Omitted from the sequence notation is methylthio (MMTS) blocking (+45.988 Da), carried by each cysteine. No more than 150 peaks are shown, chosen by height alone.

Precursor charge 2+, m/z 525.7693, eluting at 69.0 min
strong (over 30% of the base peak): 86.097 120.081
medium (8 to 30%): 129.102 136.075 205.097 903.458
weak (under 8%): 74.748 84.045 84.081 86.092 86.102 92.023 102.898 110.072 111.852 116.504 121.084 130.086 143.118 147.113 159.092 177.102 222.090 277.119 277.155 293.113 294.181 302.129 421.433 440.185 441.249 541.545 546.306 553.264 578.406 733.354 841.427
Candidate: FGLYEFFK [high, 99%]
Modifications: none; Calculated monoisotopic mass: 1049.5222 Da; Mass error: +1.7 ppm; Backbone bonds with an ion: 6 of 7; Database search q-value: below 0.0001; Observed mass: 1049.524 Da
Matched peaks: y1 +K at 147.113, y2 +F at 294.181, y3 +F at 441.249, y5 +YE at 733.354, y7 +GL at 903.458, b2 +FG at 205.097, y1-18 at 129.102, y1-17 at 130.086, y2-17 at 277.155, y4-17 at 553.264, a2 at 177.102, internal EF at 277.119, internal YE at 293.113, imm(E-18) at 84.045, imm(K-17) at 84.081, imm(L/I) at 86.097, imm(F) at 120.081, imm(Y) at 136.075, imm(F) 13C at 121.084

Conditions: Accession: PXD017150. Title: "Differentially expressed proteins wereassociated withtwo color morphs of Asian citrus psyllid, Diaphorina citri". Sample species: Diaphorina citri. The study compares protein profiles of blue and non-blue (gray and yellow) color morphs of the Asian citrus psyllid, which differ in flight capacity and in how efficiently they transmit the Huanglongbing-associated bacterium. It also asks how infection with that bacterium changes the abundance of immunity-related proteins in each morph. The proteins underwent trypsin digestion. Spectra from Q Exactive.